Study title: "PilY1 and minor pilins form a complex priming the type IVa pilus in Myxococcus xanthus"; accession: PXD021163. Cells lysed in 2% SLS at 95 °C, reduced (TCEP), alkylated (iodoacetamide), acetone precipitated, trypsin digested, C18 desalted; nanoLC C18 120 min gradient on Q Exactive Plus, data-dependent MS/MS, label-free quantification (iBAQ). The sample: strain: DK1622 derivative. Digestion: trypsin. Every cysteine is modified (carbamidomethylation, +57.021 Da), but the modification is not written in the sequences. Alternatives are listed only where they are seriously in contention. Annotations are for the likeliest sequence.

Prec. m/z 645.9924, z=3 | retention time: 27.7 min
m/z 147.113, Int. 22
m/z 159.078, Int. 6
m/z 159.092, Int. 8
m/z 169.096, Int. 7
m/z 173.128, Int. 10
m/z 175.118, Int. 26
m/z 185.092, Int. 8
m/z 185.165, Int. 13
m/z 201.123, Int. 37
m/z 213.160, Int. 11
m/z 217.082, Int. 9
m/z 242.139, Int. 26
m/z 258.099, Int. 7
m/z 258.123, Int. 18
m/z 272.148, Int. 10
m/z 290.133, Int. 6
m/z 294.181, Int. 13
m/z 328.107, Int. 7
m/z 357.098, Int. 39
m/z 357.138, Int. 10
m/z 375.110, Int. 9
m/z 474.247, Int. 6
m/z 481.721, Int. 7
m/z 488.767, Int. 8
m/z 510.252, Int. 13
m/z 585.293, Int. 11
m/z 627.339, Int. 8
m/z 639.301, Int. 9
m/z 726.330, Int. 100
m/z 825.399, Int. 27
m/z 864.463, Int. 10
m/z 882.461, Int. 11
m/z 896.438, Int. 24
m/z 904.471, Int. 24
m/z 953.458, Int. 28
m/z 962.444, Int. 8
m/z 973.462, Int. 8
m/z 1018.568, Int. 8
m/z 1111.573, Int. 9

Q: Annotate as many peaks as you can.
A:
| m/z | ion |
|---|---|
| 147.113 | y1 |
| 159.078 | SA internal |
| 185.092 | PS internal |
| 185.165 | VL-CO internal |
| 201.123 | a2 |
| 213.160 | VL internal |
| 217.082 | SE internal |
| 294.181 | y2 |
| 510.252 | y4 |
| 639.301 | y5 |
| 726.330 | y6 |
| 825.399 | y7 |
| 864.463 | b8-H2O |
| 882.461 | b8 |
| 896.438 | y8 |
| 953.458 | y9 |
| 1111.573 | b11 |

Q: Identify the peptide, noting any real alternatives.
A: EVLREPSATGAVSESEFK
Assignment confidence: 99%

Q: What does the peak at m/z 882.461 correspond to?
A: That's b8 at m/z 882.461, in other words the first 8 residues (EVLREPSA), charge 1+.